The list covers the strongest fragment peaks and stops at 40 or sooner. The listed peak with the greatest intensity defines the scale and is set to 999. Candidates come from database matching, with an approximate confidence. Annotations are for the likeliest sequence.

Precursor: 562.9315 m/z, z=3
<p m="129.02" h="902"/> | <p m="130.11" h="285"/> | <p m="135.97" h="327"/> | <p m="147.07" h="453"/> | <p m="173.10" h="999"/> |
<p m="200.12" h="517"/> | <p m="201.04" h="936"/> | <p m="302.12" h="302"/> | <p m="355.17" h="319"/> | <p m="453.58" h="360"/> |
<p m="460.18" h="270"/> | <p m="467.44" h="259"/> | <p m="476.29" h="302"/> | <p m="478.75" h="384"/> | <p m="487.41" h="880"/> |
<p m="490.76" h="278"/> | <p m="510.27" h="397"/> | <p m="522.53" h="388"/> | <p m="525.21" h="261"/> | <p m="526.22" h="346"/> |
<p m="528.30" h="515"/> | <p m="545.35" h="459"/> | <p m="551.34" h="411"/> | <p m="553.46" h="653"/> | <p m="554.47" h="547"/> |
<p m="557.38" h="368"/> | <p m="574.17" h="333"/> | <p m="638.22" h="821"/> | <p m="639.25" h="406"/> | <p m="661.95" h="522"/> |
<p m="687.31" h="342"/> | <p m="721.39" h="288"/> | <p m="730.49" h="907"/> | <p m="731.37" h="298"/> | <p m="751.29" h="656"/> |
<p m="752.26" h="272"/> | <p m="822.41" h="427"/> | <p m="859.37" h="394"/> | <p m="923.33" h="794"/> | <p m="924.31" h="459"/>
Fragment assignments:
y1 +K	147.07
y8²⁺	467.44
y11²⁺ +IC(+57.02)D	661.95
y12²⁺ +H	730.49
y12³⁺	487.41
b5	638.22
y1-H2O	129.02
y12-H2O²⁺	721.39
b4-H2O	460.18
a2	200.12
y9²⁺ or y13³⁺	525.21
b5+i	639.25
Peptide matches:
1. NIHIC(+57.02)DGTKEENEK 90%
PTMs: carbamidomethylation on C5
Chemical formula: C68H111N21O27S
Precursor error: +2.8 ppm
Share of listed intensity explained: 34%
Measured neutral mass: 1685.773 Da
Order not fixed by the main ion series: N1-I2, I4-C5, G7-E13

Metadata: The sample was sourced from Exaiptasia diaphana. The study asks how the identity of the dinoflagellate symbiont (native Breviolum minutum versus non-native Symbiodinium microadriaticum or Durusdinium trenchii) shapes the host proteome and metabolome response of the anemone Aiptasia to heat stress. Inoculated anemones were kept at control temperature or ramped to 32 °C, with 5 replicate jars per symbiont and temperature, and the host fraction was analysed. The peptides come from proteins digested with trypsin. These are HCD spectra acquired on Orbitrap Fusion Lumos. Expect fragment mass errors of up to 0.5 m/z.